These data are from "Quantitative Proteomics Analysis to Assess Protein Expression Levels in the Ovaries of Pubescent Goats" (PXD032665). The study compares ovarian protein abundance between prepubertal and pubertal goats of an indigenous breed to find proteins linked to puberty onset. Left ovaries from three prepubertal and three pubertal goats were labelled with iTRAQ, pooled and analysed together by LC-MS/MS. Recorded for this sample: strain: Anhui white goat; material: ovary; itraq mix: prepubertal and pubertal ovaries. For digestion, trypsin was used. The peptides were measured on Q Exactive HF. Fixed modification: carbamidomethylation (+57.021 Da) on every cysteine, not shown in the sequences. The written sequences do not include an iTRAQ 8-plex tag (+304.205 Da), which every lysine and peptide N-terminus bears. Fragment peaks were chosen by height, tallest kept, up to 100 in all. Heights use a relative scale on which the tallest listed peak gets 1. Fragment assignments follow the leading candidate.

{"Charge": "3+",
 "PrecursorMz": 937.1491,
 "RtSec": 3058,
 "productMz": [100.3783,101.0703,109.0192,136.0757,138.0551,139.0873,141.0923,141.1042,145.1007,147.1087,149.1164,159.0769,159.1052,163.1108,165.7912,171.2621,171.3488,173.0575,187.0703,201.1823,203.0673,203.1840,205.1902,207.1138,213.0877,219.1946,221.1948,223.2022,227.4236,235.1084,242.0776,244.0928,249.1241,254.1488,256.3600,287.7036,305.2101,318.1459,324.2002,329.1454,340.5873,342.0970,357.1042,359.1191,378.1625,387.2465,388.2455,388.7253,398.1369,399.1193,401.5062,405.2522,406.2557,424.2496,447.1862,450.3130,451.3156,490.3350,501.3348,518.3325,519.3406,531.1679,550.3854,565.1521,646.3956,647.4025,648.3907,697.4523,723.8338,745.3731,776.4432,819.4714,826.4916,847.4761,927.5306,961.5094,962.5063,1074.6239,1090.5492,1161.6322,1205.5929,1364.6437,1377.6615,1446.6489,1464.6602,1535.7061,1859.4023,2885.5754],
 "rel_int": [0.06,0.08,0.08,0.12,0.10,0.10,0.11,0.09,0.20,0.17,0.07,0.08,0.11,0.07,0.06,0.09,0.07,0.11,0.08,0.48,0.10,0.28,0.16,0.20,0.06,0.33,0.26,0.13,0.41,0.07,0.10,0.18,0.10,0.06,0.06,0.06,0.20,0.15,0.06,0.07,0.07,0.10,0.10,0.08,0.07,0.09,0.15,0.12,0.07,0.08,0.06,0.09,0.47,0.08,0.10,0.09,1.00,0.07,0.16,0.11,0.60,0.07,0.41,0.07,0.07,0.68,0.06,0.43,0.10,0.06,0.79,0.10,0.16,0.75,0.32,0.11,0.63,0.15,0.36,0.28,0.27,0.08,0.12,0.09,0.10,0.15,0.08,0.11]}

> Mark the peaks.
451.3156 [y1 +K]; 550.3854 [y2 +V]; 697.4523 [y3 +F]; 826.4916 [y4 +E]; 927.5306 [y5 +T]; 1074.6239 [y6 +F]; 1161.6322 [y7 +S]; 406.2557 [b1 +T]; 519.3406 [b2 +I]; 647.4025 [b3 +Q]; 776.4432 [b4 +E]; 847.4761 [b5 +A]; 962.5063 [b6 +D]; 1090.5492 [b7 +Q]; 1205.5929 [b8 +D]; 1377.6615 [b10 +GD]; 1464.6602 [b11 +S]; 1535.7061 [b12 +A]; 501.3348 [b2-H2O]; 1446.6489 [b11-H2O]; 159.0769 [int. SA]; 187.0703 [int. AD]; 203.0673 [int. DS]; 207.1138 [int. SF-CO]; 235.1084 [int. SF]; 244.0928 [int. DQ]; 249.1241 [int. FT]; 329.1454 [int. QEA]; 359.1191 [int. DQD]; 378.1625 [int. FTE]; 101.0703 [imm. Q]; 305.2101 [intact tag]

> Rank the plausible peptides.
TIQEADQDGDSAISFTEFVK
Estimated confidence: 99%

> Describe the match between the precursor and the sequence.
Using the theoretical m/z of 937.1499, one obtains an error of -0.9 ppm.

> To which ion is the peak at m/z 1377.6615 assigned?
m/z 1377.6615 represents b10, namely the first 10 residues (TIQEADQDGD), charge 1+.